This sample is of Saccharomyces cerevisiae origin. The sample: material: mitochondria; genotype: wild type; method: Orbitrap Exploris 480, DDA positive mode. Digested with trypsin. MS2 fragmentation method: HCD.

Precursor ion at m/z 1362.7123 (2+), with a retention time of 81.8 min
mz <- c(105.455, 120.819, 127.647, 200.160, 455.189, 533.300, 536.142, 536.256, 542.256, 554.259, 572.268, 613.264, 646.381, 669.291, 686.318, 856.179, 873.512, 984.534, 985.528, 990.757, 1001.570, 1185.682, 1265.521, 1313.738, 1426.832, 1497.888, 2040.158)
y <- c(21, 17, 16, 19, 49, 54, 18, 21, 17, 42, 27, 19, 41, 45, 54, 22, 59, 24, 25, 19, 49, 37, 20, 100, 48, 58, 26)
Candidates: {"SPNSSVNPDETVALGAAIQGGILSGEIK": 0.90}
Formula: C116H194N32O43
Calculated mass: 2723.3978 Da
Precursor mass error: +4.5 ppm
Source protein: Iron-sulfur cluster biogenesis chaperone, mitochondrial (SSQ1, Q05931)
Species: Saccharomyces cerevisiae
Annotation:
b5-H2O 455.189
y5 533.300
b6-H2O 554.259
b6 572.268
y6 646.381
b7-NH3 669.291
b7 686.318
y9 873.512
y10-NH3 984.534
y10 1001.570
y12 1185.682
y14 1313.738
y15 1426.832
y16 1497.888